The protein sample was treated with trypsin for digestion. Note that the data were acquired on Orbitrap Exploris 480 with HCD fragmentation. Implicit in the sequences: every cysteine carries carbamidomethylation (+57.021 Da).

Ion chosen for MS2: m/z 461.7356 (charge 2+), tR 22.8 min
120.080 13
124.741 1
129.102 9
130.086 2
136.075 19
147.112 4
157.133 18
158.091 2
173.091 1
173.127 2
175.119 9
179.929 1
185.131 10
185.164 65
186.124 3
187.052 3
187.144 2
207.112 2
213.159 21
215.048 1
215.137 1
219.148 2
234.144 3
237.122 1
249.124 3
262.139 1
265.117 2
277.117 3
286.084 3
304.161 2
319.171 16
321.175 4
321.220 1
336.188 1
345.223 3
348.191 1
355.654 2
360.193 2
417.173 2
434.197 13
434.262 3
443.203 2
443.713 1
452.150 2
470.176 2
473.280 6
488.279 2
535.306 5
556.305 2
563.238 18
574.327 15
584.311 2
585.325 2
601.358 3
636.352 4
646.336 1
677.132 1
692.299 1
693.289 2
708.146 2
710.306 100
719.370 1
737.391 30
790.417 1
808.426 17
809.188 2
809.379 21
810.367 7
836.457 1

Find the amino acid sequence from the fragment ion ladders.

The neutral mass calculated from the precursor m/z 461.7356 and charge 2+ is 921.457 Da.

y ions: C-terminus first, starting mass water plus a proton (19.018):
y1 175.119: +156.101 = R
y3 319.171: +144.052 = possibly G + S
y4 434.197: +115.026 = D
y5 563.238: +129.041 = E
y6 710.306: +147.068 = F
y7 809.379: +99.073 = V
From the last y ion up to MH+: 113.08 = L/I

Reading, N- to C-terminus: LVFED[gap 144.052]R (unresolved stretches are given as masses). L is written for L/I.

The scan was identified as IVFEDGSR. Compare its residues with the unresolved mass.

The gap of 144.052 is GS, calculated 144.053.
Whole peptide: calculated 921.456 Da, measured 921.457.

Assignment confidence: confident, 99%
Explained peaks: 120.080 = imm. F, 158.091 = y1-NH3, 175.119 = y1, 185.164 = a2, 213.159 = b2, 249.124 = internal-FE-CO, 277.117 = internal-FE, 319.171 = y3, 355.654 = y6++, 417.173 = y4-NH3, 434.197 = y4, 563.238 = y5, 692.299 = y6-H2O, 710.306 = y6, 809.379 = y7